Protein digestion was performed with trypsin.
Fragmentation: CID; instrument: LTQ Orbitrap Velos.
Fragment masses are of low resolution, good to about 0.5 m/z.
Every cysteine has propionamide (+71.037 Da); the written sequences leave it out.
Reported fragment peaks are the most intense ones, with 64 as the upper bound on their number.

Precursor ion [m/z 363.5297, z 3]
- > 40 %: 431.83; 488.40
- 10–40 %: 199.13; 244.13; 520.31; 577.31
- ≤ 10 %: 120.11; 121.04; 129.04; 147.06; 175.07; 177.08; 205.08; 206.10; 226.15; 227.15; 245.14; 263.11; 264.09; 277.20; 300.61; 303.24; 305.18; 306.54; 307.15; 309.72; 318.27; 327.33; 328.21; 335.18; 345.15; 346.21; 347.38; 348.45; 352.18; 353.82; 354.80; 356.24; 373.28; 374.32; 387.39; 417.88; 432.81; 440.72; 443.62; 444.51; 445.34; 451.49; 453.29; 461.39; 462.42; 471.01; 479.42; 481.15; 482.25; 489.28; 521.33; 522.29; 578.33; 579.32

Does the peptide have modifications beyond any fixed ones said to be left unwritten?
No reportable modification.

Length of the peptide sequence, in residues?
8 residues long.

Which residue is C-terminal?
The residue is lysine (K).

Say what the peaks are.
| m/z | ion |
|---|---|
| 147.06 | y1 +K |
| 309.72 | y4^2 +ERW |
| 374.32 | y5^2 +E |
| 431.83 | y6^2 +D |
| 488.40 | y7^2 +L |
| 227.15 | b2 +IL |
| 199.13 | a2 |

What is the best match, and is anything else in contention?
ILDEERWK (very strong)

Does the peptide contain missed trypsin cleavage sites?
1, on the C-terminal side of R6.

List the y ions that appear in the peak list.
y1, y4, y5, y6 and y7.